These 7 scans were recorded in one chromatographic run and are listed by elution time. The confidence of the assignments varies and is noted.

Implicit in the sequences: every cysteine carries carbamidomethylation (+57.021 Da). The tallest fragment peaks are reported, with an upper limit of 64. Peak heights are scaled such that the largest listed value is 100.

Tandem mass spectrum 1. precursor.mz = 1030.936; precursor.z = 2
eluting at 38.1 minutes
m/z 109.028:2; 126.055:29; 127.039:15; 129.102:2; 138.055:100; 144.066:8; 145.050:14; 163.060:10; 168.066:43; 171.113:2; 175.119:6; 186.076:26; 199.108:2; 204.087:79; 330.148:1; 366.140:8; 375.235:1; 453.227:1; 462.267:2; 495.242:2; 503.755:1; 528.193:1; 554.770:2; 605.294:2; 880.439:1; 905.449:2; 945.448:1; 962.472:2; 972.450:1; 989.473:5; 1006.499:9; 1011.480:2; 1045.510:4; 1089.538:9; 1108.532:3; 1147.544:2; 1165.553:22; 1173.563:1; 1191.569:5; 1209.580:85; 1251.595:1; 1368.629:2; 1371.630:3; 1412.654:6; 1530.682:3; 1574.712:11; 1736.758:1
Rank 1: TPMTN(HexNAc2Hex4)SSIR
Assignment confidence: 90%
Identified fragments: HexNAc fragment oxonium at 138.055 | Y1 at 1209.580 | HexNAc oxonium at 204.087 | HexNAc-2H2O oxonium at 168.066 | HexNAc-H2O oxonium at 186.076 | Y3 at 1574.712 | Y0 at 1006.499 | HexHexNAc oxonium at 366.140 | HexNAc fragment oxonium at 144.066 | Y2 at 1412.654 | y1 at 175.119 | y4 at 462.267 | a2 at 171.113 | Y1++ at 605.294 | b2 at 199.108 | y8 at 905.449 | y3 at 375.235 | b3 at 330.148 | Y0++ at 503.755 | y8++ at 453.227 | Y4 at 1736.758 | Hex2HexNAc oxonium at 528.193

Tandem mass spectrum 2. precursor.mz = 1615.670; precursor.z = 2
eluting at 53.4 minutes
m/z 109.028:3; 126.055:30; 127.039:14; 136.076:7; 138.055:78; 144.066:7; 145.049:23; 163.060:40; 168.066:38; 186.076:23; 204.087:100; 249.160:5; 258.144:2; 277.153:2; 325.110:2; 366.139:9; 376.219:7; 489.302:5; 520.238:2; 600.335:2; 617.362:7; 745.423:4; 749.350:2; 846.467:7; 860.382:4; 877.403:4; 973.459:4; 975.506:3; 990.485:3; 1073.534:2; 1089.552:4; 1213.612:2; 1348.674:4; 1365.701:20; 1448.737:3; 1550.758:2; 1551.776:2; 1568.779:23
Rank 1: YLN(HexNAc2Hex9)ETQQLTQK
Assignment confidence: 90%
Identified fragments: HexNAc oxonium at 204.087 | HexNAc fragment oxonium at 138.055 | HexNAc-2H2O oxonium at 168.066 | HexNAc-H2O oxonium at 186.076 | Y1 at 1568.779 | Y0 at 1365.701 | HexHexNAc oxonium at 366.139 | y7 at 846.467 | y5 at 617.362 | HexNAc fragment oxonium at 144.066 | Y immonium at 136.076 | y3 at 376.219 | y4 at 489.302 | a2 at 249.160 | b7-NH3 at 860.382 | y6 at 745.423 | b7 at 877.403 | y9 at 1089.552 | b8-NH3 at 973.459 | b8 at 990.485 | y8 at 975.506 | b9-H2O at 1073.534 | b4 at 520.238 | y5-NH3 at 600.335 | b2 at 277.153 | y2-NH3 at 258.144 | b6 at 749.350

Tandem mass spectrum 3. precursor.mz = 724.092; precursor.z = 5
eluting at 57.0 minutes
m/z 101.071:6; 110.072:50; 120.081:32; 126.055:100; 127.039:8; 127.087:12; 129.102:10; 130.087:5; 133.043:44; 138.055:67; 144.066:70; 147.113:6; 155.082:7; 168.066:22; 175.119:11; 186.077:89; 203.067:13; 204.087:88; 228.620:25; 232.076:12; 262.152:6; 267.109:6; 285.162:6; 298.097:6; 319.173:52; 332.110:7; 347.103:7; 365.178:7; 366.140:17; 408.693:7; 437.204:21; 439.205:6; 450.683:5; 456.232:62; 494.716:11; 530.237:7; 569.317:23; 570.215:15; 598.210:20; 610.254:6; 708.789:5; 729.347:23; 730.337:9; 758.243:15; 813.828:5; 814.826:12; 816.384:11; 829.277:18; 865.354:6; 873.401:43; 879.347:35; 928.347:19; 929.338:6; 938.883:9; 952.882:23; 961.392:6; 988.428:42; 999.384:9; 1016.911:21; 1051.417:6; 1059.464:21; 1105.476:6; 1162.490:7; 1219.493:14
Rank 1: not identified

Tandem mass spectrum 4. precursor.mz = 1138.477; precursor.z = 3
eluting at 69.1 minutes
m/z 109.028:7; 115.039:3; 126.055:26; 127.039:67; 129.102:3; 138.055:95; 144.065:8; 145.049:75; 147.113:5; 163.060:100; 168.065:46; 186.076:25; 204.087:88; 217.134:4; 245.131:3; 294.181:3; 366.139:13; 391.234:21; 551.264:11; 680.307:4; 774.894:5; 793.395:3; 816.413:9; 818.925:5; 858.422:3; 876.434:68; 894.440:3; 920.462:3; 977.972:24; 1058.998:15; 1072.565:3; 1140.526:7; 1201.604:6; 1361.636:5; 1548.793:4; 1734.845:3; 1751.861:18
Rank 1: DIGRN(HexNAc2Hex9)VTIECPFK
Assignment confidence: 90%
Identified fragments: HexNAc fragment oxonium at 138.055 | HexNAc oxonium at 204.087 | y7-H2O at 876.434 | HexNAc-2H2O oxonium at 168.065 | HexNAc-H2O oxonium at 186.076 | Y2++ at 977.972 | y3 at 391.234 | Y1 at 1751.861 | Y3++ at 1058.998 | HexHexNAc oxonium at 366.139 | y4 at 551.264 | HexNAc fragment oxonium at 144.065 | y1 at 147.113 | Y0++ at 774.894 | Y0 at 1548.793 | y5 at 680.307 | int(PF-CO) at 217.134 | y2 at 294.181 | y1-H2O at 129.102 | y7 at 894.440 | int(PF) at 245.131 | y6 at 793.395

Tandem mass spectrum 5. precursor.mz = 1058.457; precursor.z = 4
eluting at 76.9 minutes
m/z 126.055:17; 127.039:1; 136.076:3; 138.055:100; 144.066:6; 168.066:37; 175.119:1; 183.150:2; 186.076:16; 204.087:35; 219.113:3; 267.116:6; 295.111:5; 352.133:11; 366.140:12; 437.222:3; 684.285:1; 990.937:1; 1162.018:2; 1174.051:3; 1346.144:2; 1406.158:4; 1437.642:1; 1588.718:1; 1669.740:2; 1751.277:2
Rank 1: no reliable match

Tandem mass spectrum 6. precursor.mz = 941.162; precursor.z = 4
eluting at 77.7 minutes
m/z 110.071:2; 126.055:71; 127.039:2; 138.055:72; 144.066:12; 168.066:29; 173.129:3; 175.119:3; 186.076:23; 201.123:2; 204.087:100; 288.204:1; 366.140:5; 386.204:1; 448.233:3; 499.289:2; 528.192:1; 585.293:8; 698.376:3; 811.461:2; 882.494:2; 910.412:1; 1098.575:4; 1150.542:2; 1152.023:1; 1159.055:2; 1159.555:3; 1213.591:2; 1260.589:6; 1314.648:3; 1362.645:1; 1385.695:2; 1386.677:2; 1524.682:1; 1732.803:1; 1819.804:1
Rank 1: TVANLSGCEATDSEALIHCLR, glycosylated (about 1445 Da of glycan, composition uncertain)
Assignment confidence: 90%
Identified fragments: HexNAc oxonium at 204.087 | HexNAc fragment oxonium at 138.055 | HexNAc-2H2O oxonium at 168.066 | HexNAc-H2O oxonium at 186.076 | HexNAc fragment oxonium at 144.066 | y4 at 585.293 | Y1++ at 1260.589 | HexHexNAc oxonium at 366.140 | y9 at 1098.575 | y5 at 698.376 | y3 at 448.233 | Y0++ isotope at 1159.555 | a2 at 173.129 | y1 at 175.119 | y11 at 1314.648 | b2 at 201.123 | y6 at 811.461 | y12 at 1385.695 | y7 at 882.494 | y10 at 1213.591 | b5 at 499.289 | Y0++ at 1159.055 | H immonium at 110.071 | b4 at 386.204 | b17 at 1732.803 | Hex2HexNAc oxonium at 528.192 | y2 at 288.204

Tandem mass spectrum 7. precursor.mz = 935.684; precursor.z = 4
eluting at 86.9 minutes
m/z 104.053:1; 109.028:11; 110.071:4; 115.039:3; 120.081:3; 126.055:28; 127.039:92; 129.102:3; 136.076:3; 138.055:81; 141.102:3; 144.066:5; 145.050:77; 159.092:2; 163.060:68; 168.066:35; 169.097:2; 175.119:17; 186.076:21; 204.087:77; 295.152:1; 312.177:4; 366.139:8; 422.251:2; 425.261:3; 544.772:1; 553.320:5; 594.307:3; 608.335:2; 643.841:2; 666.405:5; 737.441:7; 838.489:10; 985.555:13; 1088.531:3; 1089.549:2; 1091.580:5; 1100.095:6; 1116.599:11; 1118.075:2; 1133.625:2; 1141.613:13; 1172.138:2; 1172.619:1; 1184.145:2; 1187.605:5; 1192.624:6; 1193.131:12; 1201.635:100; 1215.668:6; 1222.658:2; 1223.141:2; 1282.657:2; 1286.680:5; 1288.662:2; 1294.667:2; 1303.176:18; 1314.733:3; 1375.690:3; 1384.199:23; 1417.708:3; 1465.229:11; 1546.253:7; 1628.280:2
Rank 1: APPRN(HexNAc2Hex7)YSVVVMFTALQLHR
Assignment confidence: 90%
Identified fragments: Y1++ at 1201.635 | HexNAc fragment oxonium at 138.055 | HexNAc oxonium at 204.087 | HexNAc-2H2O oxonium at 168.066 | Y3++ at 1384.199 | HexNAc-H2O oxonium at 186.076 | Y2++ at 1303.176 | y1 at 175.119 | y8 at 985.555 | y9 at 1116.599 | Y4++ at 1465.229 | y7 at 838.489 | HexHexNAc oxonium at 366.139 | Y5++ at 1546.253 | y6 at 737.441 | Y0++ at 1100.095 | y10 at 1215.668 | HexNAc fragment oxonium at 144.066 | y5 at 666.405 | y4 at 553.320 | H immonium at 110.071 | y2 at 312.177 | a2 at 141.102 | y3 at 425.261 | F immonium at 120.081 | y11 at 1314.733 | Y immonium at 136.076 | b2 at 169.097 | y10++ at 608.335 | b4 at 422.251 | M immonium at 104.053 | y2-NH3 at 295.152

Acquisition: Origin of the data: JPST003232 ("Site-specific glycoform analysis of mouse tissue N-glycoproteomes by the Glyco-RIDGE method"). The sample analysed here came from Mus musculus. Experimental condition: material: liver. The protease here was trypsin. The spectra were recorded on LTQ Orbitrap Velos.